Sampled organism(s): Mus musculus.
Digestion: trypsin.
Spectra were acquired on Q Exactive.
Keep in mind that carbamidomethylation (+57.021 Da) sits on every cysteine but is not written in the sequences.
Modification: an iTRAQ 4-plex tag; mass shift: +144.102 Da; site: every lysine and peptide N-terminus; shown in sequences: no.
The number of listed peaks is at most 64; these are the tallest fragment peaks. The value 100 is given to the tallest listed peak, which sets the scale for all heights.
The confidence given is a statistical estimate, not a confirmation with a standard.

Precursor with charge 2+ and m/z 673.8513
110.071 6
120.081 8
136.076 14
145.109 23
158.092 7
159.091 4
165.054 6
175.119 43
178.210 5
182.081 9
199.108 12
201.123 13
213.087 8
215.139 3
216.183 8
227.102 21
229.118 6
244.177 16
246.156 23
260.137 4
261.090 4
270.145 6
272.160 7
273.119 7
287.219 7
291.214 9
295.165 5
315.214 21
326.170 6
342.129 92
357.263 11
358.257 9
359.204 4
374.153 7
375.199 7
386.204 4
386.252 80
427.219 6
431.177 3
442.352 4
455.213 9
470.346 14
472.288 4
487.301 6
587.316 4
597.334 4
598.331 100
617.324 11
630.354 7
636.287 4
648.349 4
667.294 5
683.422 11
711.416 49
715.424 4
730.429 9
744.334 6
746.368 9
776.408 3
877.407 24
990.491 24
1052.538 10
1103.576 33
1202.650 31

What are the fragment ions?
182.081  y1 +Y
295.165  y2 +L
636.287  y5 +PED
315.214  b2 +GL
386.252  b3 +A
598.331  b5 +PD
711.416  b6 +L
1052.538  b9 +PED
287.219  a2
358.257  a3
683.422  a6
326.170  int. PDL
342.129  int. PED
455.213  int. DLPE
667.294  int. PDLPED
136.076  imm. Y
145.109  whole tag

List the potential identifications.
  GLAPDLPEDLY, very strong

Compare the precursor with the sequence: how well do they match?
With a calculated m/z of 673.8516, the error comes to -0.5 ppm.